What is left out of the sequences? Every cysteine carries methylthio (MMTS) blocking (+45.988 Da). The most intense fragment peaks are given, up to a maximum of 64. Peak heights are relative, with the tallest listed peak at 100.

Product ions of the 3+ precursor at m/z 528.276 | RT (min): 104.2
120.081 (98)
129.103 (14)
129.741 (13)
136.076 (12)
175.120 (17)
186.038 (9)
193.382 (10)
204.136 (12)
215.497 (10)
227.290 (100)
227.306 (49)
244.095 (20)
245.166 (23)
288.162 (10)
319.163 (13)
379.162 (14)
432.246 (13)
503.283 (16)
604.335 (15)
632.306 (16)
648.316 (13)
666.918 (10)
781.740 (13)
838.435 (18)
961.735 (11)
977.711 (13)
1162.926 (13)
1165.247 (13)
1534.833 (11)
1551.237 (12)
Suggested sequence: ENIQFIFSTALDGK
Certainty: 70%
Could also be: ENIQFIFSTAIDGK (confidence 25%)
These differ only by I and L, which have the same mass.
Measured neutral mass: 1581.806 Da
Fragment assignments under the best match: immonium F (120.08); y1-H2O+ (129.10); y2+ (204.14); b2+ (244.10); y3+ (319.16); y4+ (432.25); y5+ (503.28); y6+ (604.34); b5+ (632.31); y8+ (838.44)

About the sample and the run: In terms of species, the sample is from Arabidopsis thaliana. Experimental condition: strain: Col-0; material: seedlings, 7-day-old; extract: streptavidin pull-down of biotinylated proteins, on-bead trypsin digest. enzyme=trypsin. The peptide ions were fragmented by HCD; the mass spectrometer was Orbitrap Exploris 480.